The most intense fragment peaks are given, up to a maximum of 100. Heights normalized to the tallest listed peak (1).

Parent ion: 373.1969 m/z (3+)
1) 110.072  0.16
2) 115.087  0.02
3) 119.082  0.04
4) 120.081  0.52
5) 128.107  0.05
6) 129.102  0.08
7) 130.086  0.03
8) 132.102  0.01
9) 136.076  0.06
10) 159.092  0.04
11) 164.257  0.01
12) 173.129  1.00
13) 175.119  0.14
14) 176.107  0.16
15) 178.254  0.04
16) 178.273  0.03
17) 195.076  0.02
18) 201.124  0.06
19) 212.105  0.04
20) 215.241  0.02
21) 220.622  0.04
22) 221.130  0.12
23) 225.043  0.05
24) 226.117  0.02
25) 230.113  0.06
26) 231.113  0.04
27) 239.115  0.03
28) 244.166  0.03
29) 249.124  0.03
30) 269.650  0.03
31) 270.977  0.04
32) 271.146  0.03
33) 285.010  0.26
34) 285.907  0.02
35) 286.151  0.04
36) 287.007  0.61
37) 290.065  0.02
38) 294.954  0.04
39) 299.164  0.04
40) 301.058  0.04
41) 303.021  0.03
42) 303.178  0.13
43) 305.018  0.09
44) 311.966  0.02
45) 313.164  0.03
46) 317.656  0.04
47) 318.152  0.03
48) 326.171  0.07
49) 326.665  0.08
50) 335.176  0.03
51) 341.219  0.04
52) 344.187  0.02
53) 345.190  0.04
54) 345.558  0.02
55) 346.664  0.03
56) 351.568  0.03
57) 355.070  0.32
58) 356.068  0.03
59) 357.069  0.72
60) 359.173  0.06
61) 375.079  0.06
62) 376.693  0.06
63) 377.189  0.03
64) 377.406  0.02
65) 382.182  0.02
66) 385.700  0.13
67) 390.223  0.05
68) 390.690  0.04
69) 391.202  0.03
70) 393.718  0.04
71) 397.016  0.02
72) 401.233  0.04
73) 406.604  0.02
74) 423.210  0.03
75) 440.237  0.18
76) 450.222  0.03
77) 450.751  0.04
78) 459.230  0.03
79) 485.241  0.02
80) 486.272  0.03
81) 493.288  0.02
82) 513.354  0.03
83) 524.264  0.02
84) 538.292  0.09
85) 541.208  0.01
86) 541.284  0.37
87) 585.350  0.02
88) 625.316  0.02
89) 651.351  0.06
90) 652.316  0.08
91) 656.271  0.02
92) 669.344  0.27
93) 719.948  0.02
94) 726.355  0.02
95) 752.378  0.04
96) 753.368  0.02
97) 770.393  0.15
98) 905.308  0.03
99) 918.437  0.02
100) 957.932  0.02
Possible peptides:
  SLFTQTHQR | 0.99
Modified residues: none
Molecular formula: C48H76N16O15
Source protein: Dedicator of cytokinesis protein 10 (DOCK10, Q96BY6)
Protein's organism: Homo sapiens
Order taken from the database: none
Explained peaks:
173.13 a2
120.08 F immonium
541.28 y4
669.34 y5
440.24 y3
110.07 H immonium
770.39 y6
175.12 y1
303.18 y2
385.70 y6(2+)
221.13 int(FT-28)
326.67 y5-17(2+)
652.32 y5-17
326.17 y5-18(2+)
201.12 b2
376.69 y6-18(2+)
230.11 int(TQ)
212.11 int(TQ-18)
231.11 int(FT-18)
286.15 y2-17
220.62 y3(2+)
752.38 y6-18
249.12 int(FT)
377.19 y6-17(2+)
239.12 int(TH)
271.15 y4(2+)
459.23 y7(2+)
423.21 y3-17
335.18 y5(2+)
753.37 y6-17
344.19 y8(3+)

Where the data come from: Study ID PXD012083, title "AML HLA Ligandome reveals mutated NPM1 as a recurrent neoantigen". Organism: Homo sapiens. Sample details: clinical group: acute myeloid leukemia; extract: HLA-bound peptides (immunoprecipitation). Was there a digestion step? No, the peptides were measured without protease treatment. Fragmentation by HCD.